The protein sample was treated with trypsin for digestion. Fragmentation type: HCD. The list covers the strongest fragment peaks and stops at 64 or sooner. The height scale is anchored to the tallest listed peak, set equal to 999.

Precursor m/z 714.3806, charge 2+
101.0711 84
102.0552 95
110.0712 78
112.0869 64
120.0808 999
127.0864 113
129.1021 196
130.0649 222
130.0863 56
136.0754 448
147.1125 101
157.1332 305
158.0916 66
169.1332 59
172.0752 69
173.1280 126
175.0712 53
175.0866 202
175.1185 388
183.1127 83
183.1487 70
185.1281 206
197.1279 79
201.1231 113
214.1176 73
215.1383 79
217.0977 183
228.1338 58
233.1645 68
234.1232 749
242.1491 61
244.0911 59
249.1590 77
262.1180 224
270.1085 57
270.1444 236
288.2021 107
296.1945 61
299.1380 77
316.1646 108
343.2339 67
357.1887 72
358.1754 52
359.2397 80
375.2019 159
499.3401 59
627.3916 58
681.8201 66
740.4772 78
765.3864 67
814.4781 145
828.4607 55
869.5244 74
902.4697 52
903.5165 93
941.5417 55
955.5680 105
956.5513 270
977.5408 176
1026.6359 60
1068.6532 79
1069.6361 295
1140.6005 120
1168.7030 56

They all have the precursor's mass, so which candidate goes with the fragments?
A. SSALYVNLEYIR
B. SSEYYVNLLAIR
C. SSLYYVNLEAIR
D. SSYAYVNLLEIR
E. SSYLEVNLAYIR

Select C (SSLYYVNLEAIR).

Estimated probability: 99%
Annotated peaks: {"102.0552": "Imm-E", "112.0869": "Imm-R-17", "136.0754": "Imm-Y", "158.0916": "y1-17", "175.0712": "b2", "175.1185": "y1", "270.1444": "b3-18", "288.2021": "y2", "359.2397": "y3", "814.4781": "y7", "977.5408": "y8", "1140.6005": "y9"}